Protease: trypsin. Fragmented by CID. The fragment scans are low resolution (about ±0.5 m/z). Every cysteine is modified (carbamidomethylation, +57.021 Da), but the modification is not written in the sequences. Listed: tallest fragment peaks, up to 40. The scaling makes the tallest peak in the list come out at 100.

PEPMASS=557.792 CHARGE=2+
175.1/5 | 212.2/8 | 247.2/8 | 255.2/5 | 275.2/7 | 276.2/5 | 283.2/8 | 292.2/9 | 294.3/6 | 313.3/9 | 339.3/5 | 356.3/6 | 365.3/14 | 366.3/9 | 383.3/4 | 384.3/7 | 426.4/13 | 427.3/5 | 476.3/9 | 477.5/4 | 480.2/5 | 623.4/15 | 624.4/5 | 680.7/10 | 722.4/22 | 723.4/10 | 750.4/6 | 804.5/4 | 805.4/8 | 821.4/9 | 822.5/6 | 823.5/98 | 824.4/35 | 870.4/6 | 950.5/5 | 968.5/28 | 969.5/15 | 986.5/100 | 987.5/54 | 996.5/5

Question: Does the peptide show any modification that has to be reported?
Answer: No, none.

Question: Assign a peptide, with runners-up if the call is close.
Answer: KYTVEEAFK, very strong, 99%

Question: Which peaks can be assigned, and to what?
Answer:
mz,ion
294.3,y2
623.4,y5
722.4,y6
823.5,y7
986.5,y8
292.2,b2
750.4,b6
821.4,b7
968.5,b8
476.3,y4-H2O
805.4,y7-H2O
275.2,b2-NH3
804.5,b7-NH3
950.5,b8-H2O
365.3,y3 or a3
624.4,y5 iso1
723.4,y6 iso1
824.4,y7 iso1
987.5,y8 iso1